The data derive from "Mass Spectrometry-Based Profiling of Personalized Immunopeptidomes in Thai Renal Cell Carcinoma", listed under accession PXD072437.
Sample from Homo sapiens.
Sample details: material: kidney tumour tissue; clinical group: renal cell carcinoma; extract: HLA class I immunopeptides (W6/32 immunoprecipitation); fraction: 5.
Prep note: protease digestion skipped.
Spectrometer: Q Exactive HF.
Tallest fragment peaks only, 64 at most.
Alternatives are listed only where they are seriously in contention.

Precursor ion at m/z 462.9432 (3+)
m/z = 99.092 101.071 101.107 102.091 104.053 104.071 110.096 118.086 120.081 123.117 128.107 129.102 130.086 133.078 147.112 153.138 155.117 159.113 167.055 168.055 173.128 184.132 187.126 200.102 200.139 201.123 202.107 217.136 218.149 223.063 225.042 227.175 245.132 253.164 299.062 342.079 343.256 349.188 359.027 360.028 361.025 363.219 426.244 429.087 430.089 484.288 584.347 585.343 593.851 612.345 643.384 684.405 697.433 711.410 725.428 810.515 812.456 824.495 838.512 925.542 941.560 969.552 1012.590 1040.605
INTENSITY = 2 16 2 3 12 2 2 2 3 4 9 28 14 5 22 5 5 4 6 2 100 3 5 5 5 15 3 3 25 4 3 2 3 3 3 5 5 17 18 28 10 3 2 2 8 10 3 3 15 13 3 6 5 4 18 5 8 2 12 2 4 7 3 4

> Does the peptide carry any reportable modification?
Modifications to report: none.

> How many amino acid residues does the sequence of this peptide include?
Peptide length = 12 residues.

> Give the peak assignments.
y1	147.11
y2	218.15
y3	349.19
y10²⁺	593.85
y11²⁺	643.38
b2	201.12
b6	684.41
b7	812.46
b8	925.54
b10²⁺	585.34
y1-H2O	129.10
y1-NH3	130.09
y2-H2O	200.14
b11-NH3²⁺	612.35
a2	173.13
IM-CO internal	217.14
II internal	227.18
IM internal	245.13
LRVD internal	484.29
immonium Q	101.07
immonium K	101.11
immonium M	104.05

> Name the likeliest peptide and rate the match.
1) TVLRVDQIIMAK - high

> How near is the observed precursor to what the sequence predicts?
m/z (calc) = 462.9428; error = +0.9 ppm.

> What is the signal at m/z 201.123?
m/z 201.123 is b2: the first 2 residues (TV), charge 1+.